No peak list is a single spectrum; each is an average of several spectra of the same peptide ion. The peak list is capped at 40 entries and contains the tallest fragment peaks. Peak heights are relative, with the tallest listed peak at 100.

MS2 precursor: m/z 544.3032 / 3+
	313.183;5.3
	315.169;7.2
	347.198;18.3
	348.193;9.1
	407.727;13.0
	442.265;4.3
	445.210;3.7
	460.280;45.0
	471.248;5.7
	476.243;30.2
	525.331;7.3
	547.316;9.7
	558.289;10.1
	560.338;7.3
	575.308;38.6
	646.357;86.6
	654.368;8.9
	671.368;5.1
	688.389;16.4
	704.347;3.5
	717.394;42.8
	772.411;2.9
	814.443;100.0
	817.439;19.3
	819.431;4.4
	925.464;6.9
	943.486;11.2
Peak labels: y3 (347.20), y4 (460.28), y5 (646.36), y6 (717.39), y7 (814.44), y7 2+ (407.73), y8 (943.49), b3 (348.19), b4 (476.24), b5 (575.31), b6 (688.39), b7 (817.44), y4-H2O (442.27), y5-NH3 2+ (315.17), y8-H2O (925.46), b5-NH3 (558.29), b6-NH3 (671.37), a5 (547.32), int(ALQ) (313.18)
Proposed sequence: YALQVLEPAWITAR [99%]
Modifications: none
Chemical formula: C77H119N19O20
Calculated monoisotopic mass: 1629.8879 Da
Explained intensity: 92%
Bonds covered: 9 of 13
Source protein: Large ribosomal subunit protein uL16c (rpl16, P08528)
Protein positions: 32-45
Species: Zea mays
Order taken from the database: Y1-L3, T12-R14

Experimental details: The sample was obtained from Zea mays. These are CID spectra.